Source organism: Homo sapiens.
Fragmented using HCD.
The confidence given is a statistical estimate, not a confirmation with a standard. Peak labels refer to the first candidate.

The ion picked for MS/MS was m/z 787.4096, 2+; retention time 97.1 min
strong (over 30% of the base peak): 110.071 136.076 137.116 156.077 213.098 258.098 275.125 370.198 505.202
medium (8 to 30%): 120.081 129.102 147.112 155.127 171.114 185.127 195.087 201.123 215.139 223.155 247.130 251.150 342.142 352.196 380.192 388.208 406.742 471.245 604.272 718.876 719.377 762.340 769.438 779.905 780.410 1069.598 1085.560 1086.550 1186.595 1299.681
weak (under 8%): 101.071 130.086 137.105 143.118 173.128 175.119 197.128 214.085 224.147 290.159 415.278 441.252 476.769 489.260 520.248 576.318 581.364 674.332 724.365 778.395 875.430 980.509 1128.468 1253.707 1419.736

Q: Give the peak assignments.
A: 110.07 = imm(H); 275.13 = b2; 156.08 = y1; 370.20 = b3-H2O; 213.10 = y2; 136.08 = imm(Y); 505.20 = y4; 251.15 = HI internal; 1085.56 = y10; 223.16 = HI-CO internal; 342.14 = y3; 1299.68 = y12; 1186.60 = y11; 247.13 = a2; 388.21 = b3; 762.34 = y7; 1069.60 = b10; 471.25 = b4-H2O; 604.27 = y5; 719.38 = y13++ M+1; 215.14 = IT internal; 352.20 = HIT internal; 201.12 = LS internal; 718.88 = y13++; 195.09 = y2-H2O; 406.74 = b7++; 171.11 = AV internal; 173.13 = LS-CO internal; 441.25 = b8-H2O++; 143.12 = AV-CO internal; 476.77 = b9-H2O++; 581.36 = PLLSAV internal; 197.13 = IT-H2O internal; 778.40 = parent-H2O++; 489.26 = b4; 875.43 = y8

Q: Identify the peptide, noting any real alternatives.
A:
* HHITPLLSAVYEGH | 99%

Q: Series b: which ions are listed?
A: b2, b3, b4, b7 and b10.

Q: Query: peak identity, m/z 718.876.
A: You are looking at y13++ at m/z 718.876, which corresponds to the last 13 residues (HITPLLSAVYEGH), charge 2+.